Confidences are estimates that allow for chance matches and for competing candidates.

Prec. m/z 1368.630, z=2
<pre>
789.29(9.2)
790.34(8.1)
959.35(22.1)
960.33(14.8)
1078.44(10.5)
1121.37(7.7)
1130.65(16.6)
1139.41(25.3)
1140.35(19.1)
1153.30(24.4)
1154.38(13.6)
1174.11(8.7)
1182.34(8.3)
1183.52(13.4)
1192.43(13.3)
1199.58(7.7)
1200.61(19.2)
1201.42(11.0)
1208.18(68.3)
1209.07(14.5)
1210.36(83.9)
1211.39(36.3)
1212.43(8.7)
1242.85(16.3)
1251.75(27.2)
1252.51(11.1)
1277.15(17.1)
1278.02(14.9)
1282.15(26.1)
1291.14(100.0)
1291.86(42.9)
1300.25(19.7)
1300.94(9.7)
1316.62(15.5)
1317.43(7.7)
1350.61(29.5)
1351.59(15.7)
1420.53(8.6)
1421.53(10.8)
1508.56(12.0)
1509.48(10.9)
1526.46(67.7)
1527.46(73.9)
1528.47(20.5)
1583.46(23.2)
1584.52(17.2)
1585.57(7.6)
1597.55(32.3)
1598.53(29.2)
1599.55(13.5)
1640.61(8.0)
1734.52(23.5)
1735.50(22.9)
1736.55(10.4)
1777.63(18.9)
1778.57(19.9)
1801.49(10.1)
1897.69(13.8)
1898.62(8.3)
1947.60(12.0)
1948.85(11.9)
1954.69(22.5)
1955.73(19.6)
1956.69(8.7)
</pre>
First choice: AYSPYSLGYHAPLYGHGLGYSYYH (99%)
Modifications: none; Molecular formula: C132H170N30O35; Calculated mass: 2735.2445 Da; Matched intensity: 67%; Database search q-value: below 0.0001; Protein match: Cuticle protein (BEMITA_LOCUS6583, A0A9P0AC05); Taxon: Bemisia tabaci; Order taken from the database: A1-S3, P4-L7, P12-L13, G17-L18, G19-Y23
Fragment annotation: 789.29 y6; 959.35 y8; 1153.30 y10; 1316.62 y11; 1526.46 y13; 1597.55 y14; 1734.52 y15; 1897.69 y16; 1954.69 y17; 1208.18 y21^2; 1139.41 b10; 1210.36 b11; 1420.53 b13; 1583.46 b14; 1640.61 b15; 1777.63 b16; 1947.60 b18; 1291.14 b23^2; 1508.56 y13-H2O; 1121.37 b10-H2O; 1192.43 b11-H2O; 1182.34 a11; 960.33 y8 iso1; 1140.35 b10 iso1; 1154.38 y10 iso1; 1211.39 b11 iso1; 1317.43 y11 iso1; 1509.48 y13-H2O iso1; 1527.46 y13 iso1; 1584.52 b14 iso1; 1598.53 y14 iso1; 1735.50 y15 iso1; 1778.57 b16 iso1; 1898.62 y16 iso1; 1955.73 y17 iso1

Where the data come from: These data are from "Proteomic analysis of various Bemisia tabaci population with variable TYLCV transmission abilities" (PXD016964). Sampled organism(s): Bemisia tabaci. The sample: material: whole adult insects; medium: cotton seedlings. Peptides were generated by digestion with trypsin. The experiment used LTQ Orbitrap Velos as its mass spectrometer. Expect fragment mass errors of up to 0.5 m/z.